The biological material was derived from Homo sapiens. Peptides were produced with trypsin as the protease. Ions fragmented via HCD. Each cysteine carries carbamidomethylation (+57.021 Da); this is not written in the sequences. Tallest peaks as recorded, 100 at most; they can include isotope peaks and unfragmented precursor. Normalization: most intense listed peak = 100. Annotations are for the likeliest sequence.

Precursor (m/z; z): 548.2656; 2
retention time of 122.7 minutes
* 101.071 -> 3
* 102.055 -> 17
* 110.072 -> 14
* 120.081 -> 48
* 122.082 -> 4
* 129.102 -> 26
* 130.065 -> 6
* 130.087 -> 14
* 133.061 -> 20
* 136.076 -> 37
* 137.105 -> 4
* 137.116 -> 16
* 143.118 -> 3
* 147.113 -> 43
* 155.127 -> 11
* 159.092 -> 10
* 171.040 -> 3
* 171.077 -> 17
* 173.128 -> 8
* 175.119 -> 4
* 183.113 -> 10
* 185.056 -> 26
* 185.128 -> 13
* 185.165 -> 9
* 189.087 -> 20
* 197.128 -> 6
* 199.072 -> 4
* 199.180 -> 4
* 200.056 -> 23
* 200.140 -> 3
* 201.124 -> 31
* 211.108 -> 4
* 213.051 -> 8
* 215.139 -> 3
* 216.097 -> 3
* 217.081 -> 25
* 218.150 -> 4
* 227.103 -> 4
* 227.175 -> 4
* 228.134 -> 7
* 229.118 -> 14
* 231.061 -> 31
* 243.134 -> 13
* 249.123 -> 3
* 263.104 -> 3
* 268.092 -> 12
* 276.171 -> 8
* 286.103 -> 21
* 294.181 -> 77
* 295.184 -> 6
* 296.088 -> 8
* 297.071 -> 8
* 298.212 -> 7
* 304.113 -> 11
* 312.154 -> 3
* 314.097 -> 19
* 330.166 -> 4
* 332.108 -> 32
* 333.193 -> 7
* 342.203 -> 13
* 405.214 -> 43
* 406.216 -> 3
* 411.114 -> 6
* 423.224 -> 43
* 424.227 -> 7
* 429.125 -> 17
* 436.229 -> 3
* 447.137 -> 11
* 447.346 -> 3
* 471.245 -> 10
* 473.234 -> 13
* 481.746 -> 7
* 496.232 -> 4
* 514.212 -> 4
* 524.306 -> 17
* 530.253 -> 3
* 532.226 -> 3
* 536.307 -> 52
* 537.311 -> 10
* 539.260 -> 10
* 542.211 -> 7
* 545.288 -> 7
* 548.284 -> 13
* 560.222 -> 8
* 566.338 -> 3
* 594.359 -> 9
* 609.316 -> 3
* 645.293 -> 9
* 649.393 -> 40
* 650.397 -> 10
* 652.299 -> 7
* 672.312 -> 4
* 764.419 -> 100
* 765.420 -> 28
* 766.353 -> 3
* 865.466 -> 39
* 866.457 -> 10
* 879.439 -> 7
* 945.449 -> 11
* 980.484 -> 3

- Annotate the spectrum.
  m/z 102.055: imm. E
m/z 120.081: imm. F
m/z 129.102: y1-H2O
m/z 130.087: y1-NH3
m/z 147.113: y1
m/z 189.087: int. N(deam)T-CO
m/z 199.072: int. N(deam)T-H2O
m/z 199.180: int. LI-CO
m/z 201.124: int. DL-CO
m/z 213.051: b2-H2O
m/z 215.139: int. IE-CO
m/z 217.081: int. N(deam)T
m/z 227.175: int. LI
m/z 229.118: int. DL
m/z 231.061: b2
m/z 243.134: int. IE
m/z 276.171: y2-H2O
m/z 294.181: y2
m/z 295.184: y2+i
m/z 304.113: a3
m/z 312.154: int. TDL-H2O
m/z 314.097: b3-H2O
m/z 330.166: int. TDL
m/z 332.108: b3
m/z 342.203: int. DLI
m/z 405.214: y3-H2O
m/z 406.216: y3-H2O+i
m/z 423.224: y3
m/z 424.227: y3+i
m/z 429.125: b4-H2O
m/z 447.137: b4
m/z 471.245: int. DLIE
m/z 481.746: y8-H2O²⁺
m/z 532.226: a5
m/z 536.307: y4
m/z 537.311: y4+i
m/z 539.260: prec-H2O²⁺
m/z 542.211: b5-H2O
m/z 560.222: b5
m/z 649.393: y5
m/z 650.397: y5+i
m/z 764.419: y6
m/z 765.420: y6+i
m/z 865.466: y7
m/z 980.484: y8

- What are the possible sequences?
  #1 DN(deam)TDLIEFK [near certain]

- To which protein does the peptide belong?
  Arylamine N-acetyltransferase 1 (NAT1, P18440), residues 248 to 256.

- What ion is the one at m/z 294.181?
  The identity of the m/z 294.181 peak is y2: the last 2 residues (FK), charge 1+.